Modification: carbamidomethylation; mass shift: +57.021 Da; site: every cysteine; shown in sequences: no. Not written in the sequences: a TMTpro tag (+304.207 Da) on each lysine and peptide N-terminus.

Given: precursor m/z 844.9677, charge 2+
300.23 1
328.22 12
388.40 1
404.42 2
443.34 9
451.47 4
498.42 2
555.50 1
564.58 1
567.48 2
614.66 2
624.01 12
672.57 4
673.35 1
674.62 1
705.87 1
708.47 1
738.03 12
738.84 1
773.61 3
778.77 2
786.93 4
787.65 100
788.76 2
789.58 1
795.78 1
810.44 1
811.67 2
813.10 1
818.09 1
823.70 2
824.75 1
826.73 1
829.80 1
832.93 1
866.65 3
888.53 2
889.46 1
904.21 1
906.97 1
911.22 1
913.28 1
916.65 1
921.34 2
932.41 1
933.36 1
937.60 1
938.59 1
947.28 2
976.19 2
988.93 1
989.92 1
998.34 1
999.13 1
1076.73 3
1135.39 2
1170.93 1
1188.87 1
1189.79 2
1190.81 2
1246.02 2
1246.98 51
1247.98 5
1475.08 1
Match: VSPYDPIGLPMVP
Confidence: almost certain, 99%
Modifications: only the fixed ones
Formula: C73[13C]7H126N14[15N]2O21S
Monoisotopic mass: 1687.9180 Da
Precursor mass error: +1.7 ppm
Source protein: Serine/threonine-protein kinase VRK3 (VRK3, Q8IV63)
Position in protein: 462-474
Stretches of unproven order: S2-D5, P6-I7, G8-L9, P10-P13
Matched peaks:
y(3)-H2O: 328.22
b(1): 404.42
y(4): 443.34
y(8): 823.70
y(8) M+1: 824.75
b(5): 866.65
b(7): 1076.73
b(9): 1246.98
b(9) M+1: 1247.98

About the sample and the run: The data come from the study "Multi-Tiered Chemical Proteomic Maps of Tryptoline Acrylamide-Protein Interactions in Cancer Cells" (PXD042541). The specimen is from Homo sapiens. Experimental condition: strain: Ramos; material: cells. The protein sample was treated with trypsin for digestion. Fragmentation = CID. Fragment m/z values are accurate only to about 0.5.